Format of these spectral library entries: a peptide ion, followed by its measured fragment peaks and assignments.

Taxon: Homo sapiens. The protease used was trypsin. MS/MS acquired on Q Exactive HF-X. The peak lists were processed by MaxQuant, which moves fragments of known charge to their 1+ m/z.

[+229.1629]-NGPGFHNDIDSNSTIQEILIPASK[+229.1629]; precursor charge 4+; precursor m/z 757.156
101.071(6) imm(Q)
102.055(3) imm(E)
110.072(9) imm(H)
120.081(5) imm(F)
136.076(5)
141.103(6) int PA-CO
169.098(5) int PA
175.119(4)
183.150(2)
197.129(2) int TI-H2O
215.140(3) int TI
230.114(3) int QE-CO
230.171(32) whole tag
240.099(4) int QE-H2O
241.083(6)
242.151(4) int IQ
248.182(3)
258.109(15) int QE
344.214(3) b1+
348.699(2)
371.194(5) int IQE
376.277(15) y1+
401.235(2) b2+
463.309(20) y2+
534.347(13) y3+
613.389(4) y4-H2O+
631.400(100) y4+
674.384(3) a5+
702.380(7) b5+
744.485(8) y5+
811.443(3) a6+
839.439(8) b6+
854.589(2)
857.570(3) y6+
953.482(6) b7+
1068.510(27) b8+
1153.600(5) a9+
1181.594(14) b9+
1242.749(3)
1279.598(3) b10-NH3+
1296.621(27) b10+
1365.644(7) b11-H2O+
1383.654(11) b11+
1449.858(5)
1469.703(2) a12+
1479.683(9) b12-H2O+
1497.697(17) b12+
1566.719(23) b13-H2O+
1584.730(12) b13+
1623.738(5)
1632.734(10)
1641.754(3)
1649.754(36)
1657.782(2) a14+
1664.115(3)
1667.767(40) b14-H2O+
1685.778(8) b14+
1734.844(2)
1780.851(7) b15-H2O+
1798.863(4) b15+
1926.921(6) b16+
2055.963(9) b17+
2118.138(3)
3025.807(6)
Confidence: 99%

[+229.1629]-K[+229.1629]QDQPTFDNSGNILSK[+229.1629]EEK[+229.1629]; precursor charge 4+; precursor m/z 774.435
110.071(2)
120.081(4) imm(F)
173.150(3)
175.119(12)
176.160(3)
230.171(32) whole tag
315.260(3)
343.255(4)
376.276(7) y1+
505.319(4) y2+
559.435(3) a1+
587.429(4) b1+
634.362(4) y3+
715.487(3) b2+
758.531(4)
830.515(76) b3+
893.450(3)
895.959(3) b12++
930.579(7) a4+
940.491(2)
958.574(22) b4+
991.621(3) y4+
1036.618(3)
1055.627(4) b5+
1073.655(2)
1074.071(3)
1078.653(11) y5+
1128.680(4) a6+
1138.663(2) b6-H2O+
1156.675(8) b6+
1191.738(8) y6+
1202.697(4)
1259.727(2)
1330.757(6)
1418.772(11) b8+
1429.828(4)
1475.887(4) y9+
1500.866(2)
1519.834(3)
1532.813(4) b9+
1562.919(5) y10+
1676.964(7) y11+
1693.911(3)
1701.938(3)
1773.984(5) y12-H2O+
1791.898(4)
1920.038(4)
1939.058(5) y13+
1980.021(8)
2040.106(2) y14+
2093.103(3)
2137.158(8) y15+
2150.125(3)
2165.140(19)
2168.150(14)
2248.194(6) y16-NH3+
2305.248(7)
2322.269(100)
2780.471(2)
2920.581(8)
2938.604(26)
3059.680(2)
3077.708(15)
3094.725(52) precursor+
Confidence: 99%